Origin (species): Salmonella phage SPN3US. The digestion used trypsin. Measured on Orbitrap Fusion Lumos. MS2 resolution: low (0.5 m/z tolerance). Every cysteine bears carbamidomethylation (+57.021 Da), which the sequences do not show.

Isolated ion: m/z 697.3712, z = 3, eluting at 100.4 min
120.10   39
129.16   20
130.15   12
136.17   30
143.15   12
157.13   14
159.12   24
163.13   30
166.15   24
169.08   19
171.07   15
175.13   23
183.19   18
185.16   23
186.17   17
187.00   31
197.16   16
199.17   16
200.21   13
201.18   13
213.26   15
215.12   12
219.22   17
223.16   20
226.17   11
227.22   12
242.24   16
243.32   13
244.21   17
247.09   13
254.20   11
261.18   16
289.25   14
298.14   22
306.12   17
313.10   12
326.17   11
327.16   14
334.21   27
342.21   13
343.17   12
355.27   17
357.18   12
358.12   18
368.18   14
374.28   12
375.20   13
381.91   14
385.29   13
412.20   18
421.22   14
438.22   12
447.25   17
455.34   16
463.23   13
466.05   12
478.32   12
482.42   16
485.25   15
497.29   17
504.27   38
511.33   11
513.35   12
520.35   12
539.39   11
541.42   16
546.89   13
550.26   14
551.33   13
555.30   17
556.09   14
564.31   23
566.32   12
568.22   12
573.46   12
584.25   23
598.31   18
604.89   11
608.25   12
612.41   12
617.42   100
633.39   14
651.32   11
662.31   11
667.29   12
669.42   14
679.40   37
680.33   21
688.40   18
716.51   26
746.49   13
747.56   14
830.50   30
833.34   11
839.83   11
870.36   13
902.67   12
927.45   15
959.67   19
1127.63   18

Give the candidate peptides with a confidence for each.
* WFILQSTSPAENVLETVR (secure, 99%)

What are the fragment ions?
120.10 (F immonium) | 157.13 (y1-18) | 159.12 (W immonium) | 175.13 (y1) | 334.21 (b2) | 375.20 (y3) | 447.25 (b3) | 504.27 (y4) | 564.31 (y10^2) | 566.32 (b10^2) | 617.42 (y5) | 688.40 (b5) | 716.51 (y6) | 830.50 (y7) | 959.67 (y8) | 1127.63 (y10)

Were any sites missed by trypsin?
The peptide contains none.

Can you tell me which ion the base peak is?
The peak at m/z 617.42 is assigned to y5, which represents the last 5 residues (LETVR), charge 1+.